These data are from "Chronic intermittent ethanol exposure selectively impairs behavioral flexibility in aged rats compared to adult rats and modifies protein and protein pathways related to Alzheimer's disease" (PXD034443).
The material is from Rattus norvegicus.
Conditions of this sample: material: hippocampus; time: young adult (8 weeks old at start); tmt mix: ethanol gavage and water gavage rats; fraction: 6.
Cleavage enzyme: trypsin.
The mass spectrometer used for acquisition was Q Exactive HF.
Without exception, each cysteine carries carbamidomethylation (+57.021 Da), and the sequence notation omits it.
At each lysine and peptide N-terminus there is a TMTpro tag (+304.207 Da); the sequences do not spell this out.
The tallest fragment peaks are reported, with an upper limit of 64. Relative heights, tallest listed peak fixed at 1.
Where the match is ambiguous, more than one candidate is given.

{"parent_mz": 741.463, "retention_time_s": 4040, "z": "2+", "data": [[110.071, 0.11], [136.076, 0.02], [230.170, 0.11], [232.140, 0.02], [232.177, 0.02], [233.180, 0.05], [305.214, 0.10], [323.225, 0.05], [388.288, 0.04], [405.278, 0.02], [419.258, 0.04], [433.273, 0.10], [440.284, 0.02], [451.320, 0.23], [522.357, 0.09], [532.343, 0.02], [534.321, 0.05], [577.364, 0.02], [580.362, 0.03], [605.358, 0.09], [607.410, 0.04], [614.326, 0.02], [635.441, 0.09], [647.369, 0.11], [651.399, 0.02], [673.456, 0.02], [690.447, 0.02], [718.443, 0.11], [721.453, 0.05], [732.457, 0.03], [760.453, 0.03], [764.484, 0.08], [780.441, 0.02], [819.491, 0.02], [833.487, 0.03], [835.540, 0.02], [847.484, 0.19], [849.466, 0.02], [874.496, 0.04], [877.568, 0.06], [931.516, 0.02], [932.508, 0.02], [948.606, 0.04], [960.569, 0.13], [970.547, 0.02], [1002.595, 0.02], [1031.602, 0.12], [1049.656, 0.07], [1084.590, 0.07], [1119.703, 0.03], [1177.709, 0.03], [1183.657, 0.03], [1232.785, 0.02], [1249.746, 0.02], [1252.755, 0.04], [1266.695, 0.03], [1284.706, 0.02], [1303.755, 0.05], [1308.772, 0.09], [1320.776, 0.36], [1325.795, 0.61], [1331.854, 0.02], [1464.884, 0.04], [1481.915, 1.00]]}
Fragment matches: 451.320 (y1 +K) | 522.357 (y2 +A) | 635.441 (y3 +L) | 764.484 (y4 +E) | 877.568 (y5 +L) | 948.606 (y6 +A) | 1049.656 (y7 +T) | 433.273 (b1 +Q) | 534.321 (b2 +T) | 605.358 (b3 +A) | 718.443 (b4 +L) | 847.484 (b5 +E) | 960.569 (b6 +L) | 1031.602 (b7 +A) | 405.278 (a1) | 577.364 (a3) | 690.447 (a4) | 819.491 (a5) | 732.457 (p-H2O++) | 1481.915 (p) | 305.214 (intact tag)
Sequences that fit:
1. QTALELAK (confidence 0.99)
Mods: only the fixed ones
Formula: C54[13C]14H118N12[15N]4O19
Precursor neutral mass: 1480.911 Da
Residues whose order the peaks leave open: none